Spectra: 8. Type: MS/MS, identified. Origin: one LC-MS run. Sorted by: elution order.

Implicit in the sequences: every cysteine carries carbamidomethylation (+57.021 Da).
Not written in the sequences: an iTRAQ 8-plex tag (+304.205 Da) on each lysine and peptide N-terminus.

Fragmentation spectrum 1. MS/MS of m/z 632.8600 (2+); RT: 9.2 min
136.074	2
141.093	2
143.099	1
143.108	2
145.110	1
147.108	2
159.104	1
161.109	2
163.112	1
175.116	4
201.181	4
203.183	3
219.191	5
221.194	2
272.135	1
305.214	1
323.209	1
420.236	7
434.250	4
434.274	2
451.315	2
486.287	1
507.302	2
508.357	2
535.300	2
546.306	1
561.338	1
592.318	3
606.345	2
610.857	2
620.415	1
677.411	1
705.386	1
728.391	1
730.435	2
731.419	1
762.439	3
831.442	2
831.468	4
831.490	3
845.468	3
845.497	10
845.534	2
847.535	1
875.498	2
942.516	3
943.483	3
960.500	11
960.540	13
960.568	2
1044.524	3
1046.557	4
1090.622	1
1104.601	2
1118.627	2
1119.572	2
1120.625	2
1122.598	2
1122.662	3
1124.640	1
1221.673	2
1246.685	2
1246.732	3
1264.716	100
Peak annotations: {"175.116": "y1", "272.135": "y2-NH3", "305.214": "whole tag", "434.250": "b1", "507.302": "a2", "535.300": "b2", "592.318": "b3", "730.435": "y7", "762.439": "b5", "831.468": "y8", "875.498": "b6", "1090.622": "b8", "1264.716": "prec"}
Top candidate: ETGLGLTNR (confidence 90%)
Error: -2.8 ppm

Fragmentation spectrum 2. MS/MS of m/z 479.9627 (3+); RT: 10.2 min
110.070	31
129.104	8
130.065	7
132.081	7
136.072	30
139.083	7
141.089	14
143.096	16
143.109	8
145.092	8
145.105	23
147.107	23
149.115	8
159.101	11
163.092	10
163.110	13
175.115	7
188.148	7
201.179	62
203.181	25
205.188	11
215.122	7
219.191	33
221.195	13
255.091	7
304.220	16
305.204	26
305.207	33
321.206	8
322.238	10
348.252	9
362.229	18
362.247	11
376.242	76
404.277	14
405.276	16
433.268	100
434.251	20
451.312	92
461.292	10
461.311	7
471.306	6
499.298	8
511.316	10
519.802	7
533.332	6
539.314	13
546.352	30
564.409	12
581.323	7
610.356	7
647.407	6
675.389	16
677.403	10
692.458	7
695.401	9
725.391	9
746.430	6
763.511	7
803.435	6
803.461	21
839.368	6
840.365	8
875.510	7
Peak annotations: {"405.276": "a1", "433.268": "b1", "451.312": "y1", "546.352": "b2", "564.409": "y2", "647.407": "a3", "675.389": "b3", "692.458": "y4", "746.430": "b4", "763.511": "y5", "803.461": "b5", "875.510": "y6-NH3"}
Top candidate: QIEAGALK (confidence 99%)
Error: -10.4 ppm

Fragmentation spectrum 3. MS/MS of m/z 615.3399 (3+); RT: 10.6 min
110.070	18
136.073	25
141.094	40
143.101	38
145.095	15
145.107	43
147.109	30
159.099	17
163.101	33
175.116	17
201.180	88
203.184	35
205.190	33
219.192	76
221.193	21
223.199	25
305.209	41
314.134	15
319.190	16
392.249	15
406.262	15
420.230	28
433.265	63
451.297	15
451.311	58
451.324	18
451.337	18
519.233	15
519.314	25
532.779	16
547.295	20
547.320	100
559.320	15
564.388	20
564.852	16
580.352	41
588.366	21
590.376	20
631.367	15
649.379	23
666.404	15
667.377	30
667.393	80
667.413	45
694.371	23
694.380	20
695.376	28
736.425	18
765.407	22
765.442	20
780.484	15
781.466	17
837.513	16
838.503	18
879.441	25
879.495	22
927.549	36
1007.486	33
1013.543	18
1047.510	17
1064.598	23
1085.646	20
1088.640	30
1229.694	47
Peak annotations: {"433.265": "b1", "451.324": "y1", "519.314": "a2", "547.320": "b2", "580.352": "y2", "649.379": "y3-H2O", "667.393": "y3", "694.380": "b3", "765.407": "b4", "780.484": "y4", "837.513": "y5", "1047.510": "b7-NH3"}
Top candidate: QNFANQGLSEK (confidence 99%)
Error: -3.8 ppm

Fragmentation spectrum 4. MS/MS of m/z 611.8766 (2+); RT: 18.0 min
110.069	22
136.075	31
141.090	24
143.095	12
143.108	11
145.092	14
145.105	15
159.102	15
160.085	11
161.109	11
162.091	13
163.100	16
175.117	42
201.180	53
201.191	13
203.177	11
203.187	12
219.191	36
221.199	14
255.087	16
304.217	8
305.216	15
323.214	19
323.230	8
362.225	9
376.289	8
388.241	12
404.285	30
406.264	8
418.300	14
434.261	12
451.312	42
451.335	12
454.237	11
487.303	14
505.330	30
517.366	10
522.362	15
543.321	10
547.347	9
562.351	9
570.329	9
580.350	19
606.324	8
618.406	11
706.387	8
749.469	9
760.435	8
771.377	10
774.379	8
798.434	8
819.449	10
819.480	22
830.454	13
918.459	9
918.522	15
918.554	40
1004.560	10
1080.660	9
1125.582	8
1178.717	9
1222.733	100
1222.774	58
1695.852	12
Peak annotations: {"136.075": "imm(Y)", "175.117": "y1", "376.289": "a1", "404.285": "b1", "517.366": "b2", "543.321": "y5", "706.387": "y6", "819.480": "y7"}
Top candidate: VLYATPVR (confidence 90%)
Error: -0.1 ppm

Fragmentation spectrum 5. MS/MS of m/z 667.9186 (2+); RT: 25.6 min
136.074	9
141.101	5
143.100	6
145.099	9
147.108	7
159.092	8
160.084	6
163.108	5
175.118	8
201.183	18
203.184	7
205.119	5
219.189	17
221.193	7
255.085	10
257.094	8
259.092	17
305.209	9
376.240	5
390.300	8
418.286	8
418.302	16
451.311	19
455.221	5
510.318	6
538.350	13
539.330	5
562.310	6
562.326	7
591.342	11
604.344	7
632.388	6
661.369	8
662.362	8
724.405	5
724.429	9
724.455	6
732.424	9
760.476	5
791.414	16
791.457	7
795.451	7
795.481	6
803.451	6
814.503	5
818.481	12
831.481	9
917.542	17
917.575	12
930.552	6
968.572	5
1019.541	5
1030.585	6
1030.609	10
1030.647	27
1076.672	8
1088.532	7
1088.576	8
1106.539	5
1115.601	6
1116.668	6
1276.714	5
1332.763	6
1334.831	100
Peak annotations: {"175.118": "y1", "390.300": "a1", "418.302": "b1", "818.481": "y8", "917.542": "y9", "1334.831": "prec"}
Top candidate: LVSVTGVVTR (confidence 90%)
Error: -0.7 ppm

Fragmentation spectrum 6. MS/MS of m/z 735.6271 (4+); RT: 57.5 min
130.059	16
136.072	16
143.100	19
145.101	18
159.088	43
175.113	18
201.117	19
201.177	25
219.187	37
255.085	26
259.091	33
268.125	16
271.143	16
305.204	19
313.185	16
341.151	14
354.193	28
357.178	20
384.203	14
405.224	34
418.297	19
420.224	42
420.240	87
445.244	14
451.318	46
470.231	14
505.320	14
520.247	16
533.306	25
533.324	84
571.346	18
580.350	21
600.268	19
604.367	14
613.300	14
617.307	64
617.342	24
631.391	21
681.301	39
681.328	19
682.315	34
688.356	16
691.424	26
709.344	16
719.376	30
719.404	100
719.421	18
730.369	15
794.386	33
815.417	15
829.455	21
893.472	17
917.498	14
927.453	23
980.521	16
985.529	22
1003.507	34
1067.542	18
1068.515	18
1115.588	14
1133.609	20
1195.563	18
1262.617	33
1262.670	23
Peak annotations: {"313.185": "IAQ internal", "341.151": "y5^2+", "405.224": "y3-CH4SO", "420.240": "b1", "505.320": "a2", "533.324": "b2", "617.307": "y5-CH4SO", "681.301": "y5", "719.404": "b3", "794.386": "y6", "829.455": "y7-CH4SO", "1195.563": "y10", "1262.617": "b8"}
Top candidate: DIWPSTEEIAQAVQSSVLPDM(ox)FR (confidence 90%)
Error: +3.5 ppm

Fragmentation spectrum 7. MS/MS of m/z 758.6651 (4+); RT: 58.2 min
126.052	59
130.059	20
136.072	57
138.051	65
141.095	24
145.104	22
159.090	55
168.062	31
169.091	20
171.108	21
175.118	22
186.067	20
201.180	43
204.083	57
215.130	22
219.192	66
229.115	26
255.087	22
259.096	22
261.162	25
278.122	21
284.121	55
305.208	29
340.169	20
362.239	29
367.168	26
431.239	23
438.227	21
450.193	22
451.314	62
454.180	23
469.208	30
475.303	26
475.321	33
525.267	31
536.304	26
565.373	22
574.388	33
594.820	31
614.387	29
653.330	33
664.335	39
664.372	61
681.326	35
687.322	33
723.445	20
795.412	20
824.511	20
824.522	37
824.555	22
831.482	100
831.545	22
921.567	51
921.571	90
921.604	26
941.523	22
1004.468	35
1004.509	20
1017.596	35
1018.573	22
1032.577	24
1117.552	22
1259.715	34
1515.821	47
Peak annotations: {"159.090": "imm(W)", "362.239": "b1", "451.314": "y1", "475.321": "b2", "574.388": "b3", "614.387": "y2", "824.522": "y4", "831.482": "b5", "921.571": "y5", "1259.715": "b8"}
Top candidate: GLVEQWLEVEAYNFQPPIYK (confidence 90%)
Error: -0.1 ppm; Taxon: Arachis hypogaea

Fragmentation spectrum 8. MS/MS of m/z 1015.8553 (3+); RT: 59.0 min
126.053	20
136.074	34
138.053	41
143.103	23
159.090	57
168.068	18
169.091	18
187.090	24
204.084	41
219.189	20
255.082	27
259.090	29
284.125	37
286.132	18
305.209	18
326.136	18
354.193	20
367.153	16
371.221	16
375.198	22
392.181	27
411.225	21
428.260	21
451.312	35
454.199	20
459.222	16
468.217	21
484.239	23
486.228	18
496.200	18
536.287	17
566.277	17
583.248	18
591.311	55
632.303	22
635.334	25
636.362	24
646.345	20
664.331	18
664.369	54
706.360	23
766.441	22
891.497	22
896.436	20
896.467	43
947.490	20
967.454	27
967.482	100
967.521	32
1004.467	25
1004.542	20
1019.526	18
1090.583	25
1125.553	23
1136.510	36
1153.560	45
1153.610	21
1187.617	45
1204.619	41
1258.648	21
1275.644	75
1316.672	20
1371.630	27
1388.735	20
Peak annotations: {"136.074": "imm(Y)", "159.090": "imm(W)", "428.260": "y4", "635.334": "b3", "706.360": "y6", "896.436": "b5", "967.482": "b6", "1019.526": "y9", "1136.510": "b7-NH3", "1153.560": "b7", "1204.619": "y11", "1275.644": "y12", "1388.735": "y13"}
Top candidate: SQDFNAWYLDLIANAELADYGPVR (confidence 90%)
Error: +8.3 ppm

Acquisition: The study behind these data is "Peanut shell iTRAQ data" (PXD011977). The biological material was derived from Arachis hypogaea. Recorded for this sample: run type: fraction series; material: shell; extract: high-pH reversed-phase peptide fraction; itraq channels: mixed treatment conditions. The digest was prepared with trypsin. The peptides were measured on TripleTOF 5600.